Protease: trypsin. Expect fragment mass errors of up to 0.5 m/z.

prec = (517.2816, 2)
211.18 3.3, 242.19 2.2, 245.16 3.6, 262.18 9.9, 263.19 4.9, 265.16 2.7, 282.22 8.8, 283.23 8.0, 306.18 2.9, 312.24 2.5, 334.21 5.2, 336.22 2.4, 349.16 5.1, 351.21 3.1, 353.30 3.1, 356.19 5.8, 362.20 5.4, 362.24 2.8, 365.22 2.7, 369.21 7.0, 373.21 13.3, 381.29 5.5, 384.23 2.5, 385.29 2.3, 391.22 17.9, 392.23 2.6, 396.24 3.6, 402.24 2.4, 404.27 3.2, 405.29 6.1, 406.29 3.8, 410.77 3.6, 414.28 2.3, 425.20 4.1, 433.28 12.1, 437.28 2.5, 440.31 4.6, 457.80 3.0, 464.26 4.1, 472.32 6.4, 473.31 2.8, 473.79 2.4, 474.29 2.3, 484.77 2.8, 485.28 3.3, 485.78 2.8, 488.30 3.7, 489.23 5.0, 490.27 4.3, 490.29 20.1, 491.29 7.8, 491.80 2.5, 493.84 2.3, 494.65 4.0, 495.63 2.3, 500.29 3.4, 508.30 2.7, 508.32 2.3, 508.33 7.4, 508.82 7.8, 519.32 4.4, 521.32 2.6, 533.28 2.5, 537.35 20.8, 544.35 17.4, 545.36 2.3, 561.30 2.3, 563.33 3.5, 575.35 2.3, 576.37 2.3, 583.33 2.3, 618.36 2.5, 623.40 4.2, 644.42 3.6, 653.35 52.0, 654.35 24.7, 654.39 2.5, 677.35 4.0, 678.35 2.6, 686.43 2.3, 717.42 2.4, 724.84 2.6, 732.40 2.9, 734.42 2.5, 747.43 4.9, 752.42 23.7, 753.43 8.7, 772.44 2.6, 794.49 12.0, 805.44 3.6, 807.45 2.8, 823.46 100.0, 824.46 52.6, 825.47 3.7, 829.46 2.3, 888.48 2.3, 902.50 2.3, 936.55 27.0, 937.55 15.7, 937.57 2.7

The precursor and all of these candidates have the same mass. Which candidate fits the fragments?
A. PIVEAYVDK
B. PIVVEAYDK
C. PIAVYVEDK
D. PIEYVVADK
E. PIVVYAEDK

PIAVYVEDK, candidate C.

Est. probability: 99%
Peak labels:
| m/z | ion |
|---|---|
| 211.18 | b2 |
| 245.16 | y2-NH3 |
| 262.18 | y2 |
| 282.22 | b3 |
| 373.21 | y3-H2O |
| 381.29 | b4 |
| 391.22 | y3 |
| 392.23 | y3 isotope |
| 472.32 | y4-H2O |
| 490.29 | y4 |
| 491.29 | y4 isotope |
| 544.35 | b5 |
| 545.36 | b5 isotope |
| 653.35 | y5 |
| 654.35 | y5 isotope |
| 734.42 | y6-H2O |
| 752.42 | y6 |
| 753.43 | y6 isotope |
| 772.44 | b7 |
| 805.44 | y7-H2O |
| 823.46 | y7 |
| 824.46 | y7 isotope |
| 936.55 | y8 |
| 937.55 | y8 isotope |